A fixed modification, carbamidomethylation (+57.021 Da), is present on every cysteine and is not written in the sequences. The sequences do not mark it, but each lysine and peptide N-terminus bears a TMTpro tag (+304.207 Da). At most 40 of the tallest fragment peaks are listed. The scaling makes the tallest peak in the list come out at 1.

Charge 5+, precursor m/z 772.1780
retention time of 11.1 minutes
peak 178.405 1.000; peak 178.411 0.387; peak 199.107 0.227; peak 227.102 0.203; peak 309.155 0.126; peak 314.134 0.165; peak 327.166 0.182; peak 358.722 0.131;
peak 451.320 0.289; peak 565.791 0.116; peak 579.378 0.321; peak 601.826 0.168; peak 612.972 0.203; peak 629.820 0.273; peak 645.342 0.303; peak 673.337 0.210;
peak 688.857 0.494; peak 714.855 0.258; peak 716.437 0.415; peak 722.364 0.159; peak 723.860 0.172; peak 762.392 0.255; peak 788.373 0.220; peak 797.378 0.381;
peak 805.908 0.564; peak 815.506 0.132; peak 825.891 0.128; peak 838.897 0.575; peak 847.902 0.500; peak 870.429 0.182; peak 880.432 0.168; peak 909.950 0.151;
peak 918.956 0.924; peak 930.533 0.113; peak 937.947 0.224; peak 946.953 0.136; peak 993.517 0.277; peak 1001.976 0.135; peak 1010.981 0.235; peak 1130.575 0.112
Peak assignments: 199.11 (int TP); 227.10 (int PE); 309.16 (int PTQ-H2O); 314.13 (int PES); 327.17 (int PTQ); 358.72 (y3++); 451.32 (y1); 565.79 (b8++); 579.38 (y2); 601.83 (y8++); 612.97 (y14+++); 629.82 (b9++); 645.34 (y9++); 673.34 (b10++); 688.86 (y10++); 714.86 (b11-H2O++); 716.44 (y3); 722.36 (b4); 723.86 (b11++); 762.39 (y11++); 788.37 (b12-H2O++); 797.38 (b12++); 805.91 (y12++); 815.51 (y4); 838.90 (b13-H2O++); 847.90 (b13++); 870.43 (y13++); 880.43 (b6); 909.95 (y14-H2O++); 918.96 (y14++); 930.53 (y5); 937.95 (b15-H2O++); 946.95 (b15++); 993.52 (b7); 1001.98 (b16-H2O++); 1010.98 (b16++); 1130.58 (b8)
ID: TNSDSALHQSTM[+15.9949]TPTQPESFSSGSQDVHQK [confident, 99%]
Modifications: oxidation on M12
Chemical formula: C148[13C]14H256N42[15N]4O60S
Theoretical neutral mass: 3855.8467 Da
Share of listed intensity explained: 86%
Bonds covered: 22 of 29
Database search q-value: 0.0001
Protein: CREB-regulated transcription coactivator 1 (CRTC1, Q6UUV9)
Organism: Homo sapiens

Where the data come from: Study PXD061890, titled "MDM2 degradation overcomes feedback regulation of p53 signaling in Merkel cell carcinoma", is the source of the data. Source organism: Homo sapiens. Protease: trypsin. Spectra were recorded on Orbitrap Fusion Lumos using HCD fragmentation.